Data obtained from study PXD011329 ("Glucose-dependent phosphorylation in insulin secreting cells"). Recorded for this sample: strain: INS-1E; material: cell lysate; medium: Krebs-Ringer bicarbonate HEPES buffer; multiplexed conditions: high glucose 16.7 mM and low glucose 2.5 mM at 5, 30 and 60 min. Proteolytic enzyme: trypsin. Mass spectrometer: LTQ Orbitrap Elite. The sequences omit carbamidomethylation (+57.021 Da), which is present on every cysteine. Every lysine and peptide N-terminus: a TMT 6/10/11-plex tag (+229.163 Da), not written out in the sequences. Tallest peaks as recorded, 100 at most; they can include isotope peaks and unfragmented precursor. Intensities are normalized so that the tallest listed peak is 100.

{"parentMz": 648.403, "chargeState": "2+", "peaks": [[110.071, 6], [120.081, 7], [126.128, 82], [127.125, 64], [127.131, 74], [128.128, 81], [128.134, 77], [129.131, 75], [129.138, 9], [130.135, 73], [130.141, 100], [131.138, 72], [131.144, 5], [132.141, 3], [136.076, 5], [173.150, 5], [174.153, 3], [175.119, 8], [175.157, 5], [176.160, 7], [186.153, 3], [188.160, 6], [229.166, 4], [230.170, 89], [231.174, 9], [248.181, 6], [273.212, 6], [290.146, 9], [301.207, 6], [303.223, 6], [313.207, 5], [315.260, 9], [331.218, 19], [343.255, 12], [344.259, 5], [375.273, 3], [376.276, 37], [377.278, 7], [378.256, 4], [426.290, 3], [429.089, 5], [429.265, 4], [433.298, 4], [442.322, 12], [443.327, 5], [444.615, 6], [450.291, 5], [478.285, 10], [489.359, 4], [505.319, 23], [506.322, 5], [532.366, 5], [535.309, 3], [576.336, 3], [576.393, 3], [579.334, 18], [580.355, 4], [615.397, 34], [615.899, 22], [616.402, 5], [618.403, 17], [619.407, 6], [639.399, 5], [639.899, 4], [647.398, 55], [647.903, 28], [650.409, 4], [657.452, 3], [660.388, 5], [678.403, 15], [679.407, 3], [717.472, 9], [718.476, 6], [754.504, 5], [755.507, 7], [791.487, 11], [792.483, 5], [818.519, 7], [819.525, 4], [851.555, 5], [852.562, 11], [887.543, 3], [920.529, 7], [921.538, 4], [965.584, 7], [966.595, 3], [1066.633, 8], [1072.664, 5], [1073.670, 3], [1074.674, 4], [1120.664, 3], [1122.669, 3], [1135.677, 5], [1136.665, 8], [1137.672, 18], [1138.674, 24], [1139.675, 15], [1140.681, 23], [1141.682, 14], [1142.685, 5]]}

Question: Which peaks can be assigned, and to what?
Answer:
imm F: 120.081
tag reporter: 126.128
tag reporter: 127.125
tag reporter: 127.131
tag reporter: 128.128
tag reporter: 128.134
tag reporter: 129.131
tag reporter: 129.138
tag reporter: 130.135
tag reporter: 130.141
tag reporter: 131.138
tag reporter: 131.144
tag reporter isotope: 132.141
tag ion: 230.170
tag ion isotope: 231.174
a1: 303.223
b1: 331.218
y1: 376.276
y1 isotope: 377.278
a2: 450.291
b2: 478.285
y2: 505.319
y2 isotope: 506.322
b3: 579.334
y3: 618.403
y3 isotope: 619.407
p-H2O 2+: 639.399
p-H2O 2+ isotope: 639.899
a4: 650.409
b4-H2O: 660.388
b4: 678.403
b4 isotope: 679.407
y4: 717.472
y4 isotope: 718.476
b5: 791.487
b5 isotope: 792.483
y5: 818.519
y5 isotope: 819.525
b6: 920.529
b6 isotope: 921.538
y6: 965.584
y6 isotope: 966.595

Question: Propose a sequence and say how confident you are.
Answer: TFTVIEK
Posterior probability: 0.99
Competing matches: none in contention

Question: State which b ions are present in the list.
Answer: b1, b2, b3, b4, b5 and b6.

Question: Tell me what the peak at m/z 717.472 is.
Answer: The identity of the m/z 717.472 peak is y4: the last 4 residues (VIEK), charge 1+.

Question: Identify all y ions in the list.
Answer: y1, y2, y3, y4, y5 and y6.